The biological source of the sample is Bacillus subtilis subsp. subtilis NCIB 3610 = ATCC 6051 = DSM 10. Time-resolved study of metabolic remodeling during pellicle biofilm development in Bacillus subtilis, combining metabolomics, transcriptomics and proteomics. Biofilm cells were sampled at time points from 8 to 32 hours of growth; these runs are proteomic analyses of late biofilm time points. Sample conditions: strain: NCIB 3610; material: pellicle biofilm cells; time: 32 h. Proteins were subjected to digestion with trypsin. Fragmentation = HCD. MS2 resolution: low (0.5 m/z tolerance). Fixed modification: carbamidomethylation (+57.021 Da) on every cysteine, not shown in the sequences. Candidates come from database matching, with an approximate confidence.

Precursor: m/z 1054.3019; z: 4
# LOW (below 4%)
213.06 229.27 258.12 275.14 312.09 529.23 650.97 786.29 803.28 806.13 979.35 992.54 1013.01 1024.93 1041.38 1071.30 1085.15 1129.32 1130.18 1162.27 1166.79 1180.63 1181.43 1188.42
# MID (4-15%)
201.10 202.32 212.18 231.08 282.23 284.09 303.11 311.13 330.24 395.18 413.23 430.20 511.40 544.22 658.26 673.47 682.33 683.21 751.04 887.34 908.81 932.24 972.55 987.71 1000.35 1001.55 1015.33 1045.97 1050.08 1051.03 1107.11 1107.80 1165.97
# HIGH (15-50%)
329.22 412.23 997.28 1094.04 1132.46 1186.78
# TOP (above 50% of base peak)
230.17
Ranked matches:
  TQVTVEYDENNKPVRIDAIVISTQHHPEITLEQIQR (confidence 99%)
Elemental formula: C183H297N53O61 | Monoisotopic mass: 4213.1767 Da | Mass error: +0.4 ppm | Share of listed intensity explained: 60% | Backbone bonds with an ion: 13 of 35 | Source protein: S-adenosylmethionine synthase (metK, P54419) | Observed mass: 4213.178 Da | Order not shown by the fragments: T1-Q2, Y7-E9, N10-K12, P13-D17, A18-H25, P27-L31, Q33-I34, Q35-R36
Fragment assignments: 303.11 y2 +QR; 544.22 y4 +QI; 673.47 y5 +E; 682.33 y11(2+); 1107.11 y19(2+); 932.24 y24(3+); 1051.03 y27(3+) +NNK; 1186.78 y30(3+) +YDE; 230.17 b2 +TQ; 329.22 b3 +V; 430.20 b4 +T; 529.23 b5 +V; 658.26 b6 +E; 997.28 b26(3+); 212.18 b2-H2O; 412.23 b4-H2O; 511.40 b5-H2O; 751.04 y12(2+) or b13-H2O(2+); 1094.04 b19(2+) or y28(3+)